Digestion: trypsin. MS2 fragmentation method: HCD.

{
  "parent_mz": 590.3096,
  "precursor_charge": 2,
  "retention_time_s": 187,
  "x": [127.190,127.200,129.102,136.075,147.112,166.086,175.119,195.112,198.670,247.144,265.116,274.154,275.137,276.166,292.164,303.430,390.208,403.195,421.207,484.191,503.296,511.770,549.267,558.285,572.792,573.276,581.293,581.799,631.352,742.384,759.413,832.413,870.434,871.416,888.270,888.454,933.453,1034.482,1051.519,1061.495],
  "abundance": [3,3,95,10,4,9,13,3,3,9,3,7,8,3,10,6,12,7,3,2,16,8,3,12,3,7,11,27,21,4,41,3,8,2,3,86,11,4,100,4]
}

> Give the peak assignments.
136.075 [imm(Y)]; 175.119 [y1+]; 274.154 [b2-H2O+]; 275.137 [b4++]; 276.166 [y2+]; 292.164 [b2+]; 390.208 [y3+]; 403.195 [b3-H2O+]; 421.207 [b3+]; 503.296 [y4+]; 549.267 [b4+]; 581.799 [p-NH3++]; 631.352 [y5+]; 742.384 [y6-NH3+]; 759.413 [y6+]; 870.434 [y7-H2O+]; 871.416 [y7-NH3+]; 888.454 [y7+]; 1034.482 [y8-NH3+]; 1051.519 [y8+]

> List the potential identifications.
KYEQQINTR - confident, 99%